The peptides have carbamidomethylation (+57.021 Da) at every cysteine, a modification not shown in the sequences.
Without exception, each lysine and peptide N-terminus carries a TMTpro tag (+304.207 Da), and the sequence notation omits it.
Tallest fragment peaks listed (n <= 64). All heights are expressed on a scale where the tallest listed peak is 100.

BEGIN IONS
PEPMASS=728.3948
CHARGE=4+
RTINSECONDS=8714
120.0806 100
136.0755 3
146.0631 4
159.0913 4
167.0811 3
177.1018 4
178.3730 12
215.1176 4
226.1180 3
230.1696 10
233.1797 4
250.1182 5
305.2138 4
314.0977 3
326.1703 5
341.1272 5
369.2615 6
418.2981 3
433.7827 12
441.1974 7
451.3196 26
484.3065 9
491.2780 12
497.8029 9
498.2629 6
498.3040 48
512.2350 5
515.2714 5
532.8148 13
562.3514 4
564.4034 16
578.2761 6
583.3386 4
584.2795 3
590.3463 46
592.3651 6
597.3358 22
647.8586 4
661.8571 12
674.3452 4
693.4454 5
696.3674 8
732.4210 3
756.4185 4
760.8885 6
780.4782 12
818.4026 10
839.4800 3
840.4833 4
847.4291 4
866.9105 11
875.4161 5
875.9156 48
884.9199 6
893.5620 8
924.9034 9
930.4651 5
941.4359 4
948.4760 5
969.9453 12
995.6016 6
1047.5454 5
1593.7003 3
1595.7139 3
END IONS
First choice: GEVPCTVTTASPLDDAVLSELK (probable, 90%)
Molecular formula: C114[13C]14H214N26[15N]4O43S
Backbone bonds with an ion: 10 of 21
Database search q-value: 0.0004
Protein's organism: Mus musculus
Observed mass: 2909.550 Da
Order not shown by the fragments: G1-E2, P4-C5, T8-V17
Identified fragments: {"451.3196": "y1 +K", "564.4034": "y2 +L", "693.4454": "y3 +E", "780.4782": "y4 +S", "893.5620": "y5 +L", "491.2780": "b2 +GE", "590.3463": "b3 +V", "847.4291": "b5 +PC", "948.4760": "b6 +T", "1047.5454": "b7 +V", "930.4651": "b6-H2O", "562.3514": "a3", "326.1703": "EVP internal", "441.1974": "PLDD internal", "512.2350": "PLDDA internal", "305.2138": "intact tag"}

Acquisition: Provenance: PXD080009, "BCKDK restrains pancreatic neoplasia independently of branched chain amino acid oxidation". Sample species: Mus musculus. Mouse pancreas tissue from a KRAS G12D PanIN model was analysed to study the role of BCKDK and BCKDH complex loss in pancreatic neoplasia. Phosphopeptides were enriched and quantified with TMT 16-plex labelling. The sample: material: pancreas tissue; extract: phosphopeptide enrichment (Fe-NTA). Proteins were proteolysed with trypsin. Tandem mass spectra were obtained on Orbitrap Fusion Lumos by means of HCD fragmentation.